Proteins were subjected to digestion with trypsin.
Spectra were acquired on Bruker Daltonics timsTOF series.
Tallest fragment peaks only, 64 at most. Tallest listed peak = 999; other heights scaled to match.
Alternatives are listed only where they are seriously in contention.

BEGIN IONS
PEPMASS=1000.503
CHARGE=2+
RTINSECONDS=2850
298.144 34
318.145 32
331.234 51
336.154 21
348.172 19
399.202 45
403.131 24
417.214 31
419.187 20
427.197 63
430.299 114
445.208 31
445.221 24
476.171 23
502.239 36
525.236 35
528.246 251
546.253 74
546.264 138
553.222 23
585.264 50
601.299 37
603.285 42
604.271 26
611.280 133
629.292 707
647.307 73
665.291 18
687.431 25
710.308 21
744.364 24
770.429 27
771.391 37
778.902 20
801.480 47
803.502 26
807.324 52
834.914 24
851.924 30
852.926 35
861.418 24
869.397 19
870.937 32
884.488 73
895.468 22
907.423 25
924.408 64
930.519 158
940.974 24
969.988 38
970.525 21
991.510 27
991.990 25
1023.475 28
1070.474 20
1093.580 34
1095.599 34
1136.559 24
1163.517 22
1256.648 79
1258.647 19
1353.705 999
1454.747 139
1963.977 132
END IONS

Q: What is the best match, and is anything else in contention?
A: [Gln->pyro-Glu]-QVSFTTPYYENSAVVIAK, probability 0.99

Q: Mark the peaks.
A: y3 331.234; y4 430.299; y7 687.431; y8 801.480; y9 930.519; y10 1093.580; y11 1256.648; y12 1353.705; y13 1454.747; y15++ 851.924; y16++ 895.468; b3 298.144; b4 445.208; b5 546.253; b6 647.307; b7 744.364; b8 907.423; b9 1070.474; b4-H2O 427.197; b5-H2O 528.246; b6-H2O 629.292; a4 417.214; p-H2O++ 991.510; p-NH3++ 991.990; internal-SFT-H2O 318.145; internal-SFT 336.154; internal-TPYY 525.236

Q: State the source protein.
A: ABC transporter arginine-binding protein 1 (artJ, P30860, Escherichia coli), residues 97 to 114.

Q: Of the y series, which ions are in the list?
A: y3, y4, y7, y8, y9, y10, y11, y12, y13, y15 and y16.